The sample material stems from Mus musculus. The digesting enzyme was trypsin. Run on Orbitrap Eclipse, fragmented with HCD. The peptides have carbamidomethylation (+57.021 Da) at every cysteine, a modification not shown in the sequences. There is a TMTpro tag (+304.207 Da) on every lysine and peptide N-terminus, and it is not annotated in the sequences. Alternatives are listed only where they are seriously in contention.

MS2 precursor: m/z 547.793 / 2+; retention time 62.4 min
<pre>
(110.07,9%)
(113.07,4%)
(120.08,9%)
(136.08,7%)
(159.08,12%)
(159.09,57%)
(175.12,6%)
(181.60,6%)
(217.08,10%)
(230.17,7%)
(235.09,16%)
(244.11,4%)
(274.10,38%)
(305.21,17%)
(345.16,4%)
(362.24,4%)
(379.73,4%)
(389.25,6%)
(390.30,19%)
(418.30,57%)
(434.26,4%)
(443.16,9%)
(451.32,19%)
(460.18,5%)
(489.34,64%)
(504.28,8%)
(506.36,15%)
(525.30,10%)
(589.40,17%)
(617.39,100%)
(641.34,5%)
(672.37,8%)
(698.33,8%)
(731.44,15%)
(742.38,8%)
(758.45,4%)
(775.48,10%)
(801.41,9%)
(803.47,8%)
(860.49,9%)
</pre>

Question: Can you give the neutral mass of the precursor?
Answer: 1093.571 Da; that is (m/z − 1.00728) times 2.

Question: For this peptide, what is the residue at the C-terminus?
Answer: D (aspartate).

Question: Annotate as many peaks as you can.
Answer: 235.09 is y2, 418.30 is b1, 489.34 is b2, 617.39 is b3, 803.47 is b4, 860.49 is b5, 217.08 is y2-H2O, 274.10 is y3-H2O, 460.18 is y4-H2O, 390.30 is a1, 589.40 is a3, 775.48 is a4, 159.08 is internal GT, 244.11 is internal WG, 345.16 is internal WGT, 159.09 is W immonium, 305.21 is tag ion

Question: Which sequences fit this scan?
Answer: IAQWGTD
Match confidence: good

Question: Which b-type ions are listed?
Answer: b1, b2, b3, b4 and b5.

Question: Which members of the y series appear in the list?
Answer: y2.

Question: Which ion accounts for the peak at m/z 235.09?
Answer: At m/z 235.09 the ion is y2, which denotes the last 2 residues (TD), charge 1+.

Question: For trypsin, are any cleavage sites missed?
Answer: It has none.